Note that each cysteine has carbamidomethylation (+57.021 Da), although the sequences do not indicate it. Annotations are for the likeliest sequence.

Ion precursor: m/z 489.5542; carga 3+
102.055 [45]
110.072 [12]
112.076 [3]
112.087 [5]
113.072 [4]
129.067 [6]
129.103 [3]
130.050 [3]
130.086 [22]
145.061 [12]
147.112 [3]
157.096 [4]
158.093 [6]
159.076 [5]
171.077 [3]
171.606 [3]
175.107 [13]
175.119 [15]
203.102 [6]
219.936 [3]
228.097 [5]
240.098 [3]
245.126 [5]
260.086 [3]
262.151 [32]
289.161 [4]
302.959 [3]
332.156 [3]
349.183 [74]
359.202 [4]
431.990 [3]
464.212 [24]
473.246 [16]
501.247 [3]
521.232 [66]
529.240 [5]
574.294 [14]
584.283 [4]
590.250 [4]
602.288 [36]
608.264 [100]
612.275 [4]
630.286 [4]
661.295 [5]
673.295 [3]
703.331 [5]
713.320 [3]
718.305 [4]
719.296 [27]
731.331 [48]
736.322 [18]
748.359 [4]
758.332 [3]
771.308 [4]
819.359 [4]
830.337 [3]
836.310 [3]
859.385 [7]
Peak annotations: immonium E at 102.06, immonium R-17 at 112.09, int SG at 145.06, y1-17 at 158.09, a2 at 175.11, y1 at 175.12, b2 at 203.10, y2-17 at 245.13, int SGD at 260.09, y2 at 262.15, y3-17 at 332.16, y3 at 349.18, b3 at 359.20, y4 at 464.21, b4 at 473.25, y5 at 521.23, int RNEE at 529.24, a5 at 574.29, b5-18 at 584.28, y6-18 at 590.25, b5 at 602.29, y6 at 608.26, b6-18 at 713.32, y7-18 at 718.31, y7-17 at 719.30, b6 at 731.33, y7 at 736.32, b7 at 859.39
Shortlist:
1) TTRNEEQSGDSSR (prob. 99%)
PTMs: none | Chemical formula: C54H91N21O27 | Calculated mass: 1465.6393 Da | Bonds covered: 11 of 12 | Protein: Filaggrin (FLG, P20930) | Taxon: Homo sapiens | Precursor neutral mass: 1465.641 Da

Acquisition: This sample is of Homo sapiens origin. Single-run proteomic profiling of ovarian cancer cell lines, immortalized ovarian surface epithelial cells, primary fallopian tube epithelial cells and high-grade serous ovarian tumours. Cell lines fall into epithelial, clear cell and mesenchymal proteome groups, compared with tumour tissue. Enzymatic digestion was performed using trypsin. Fragmentation = HCD.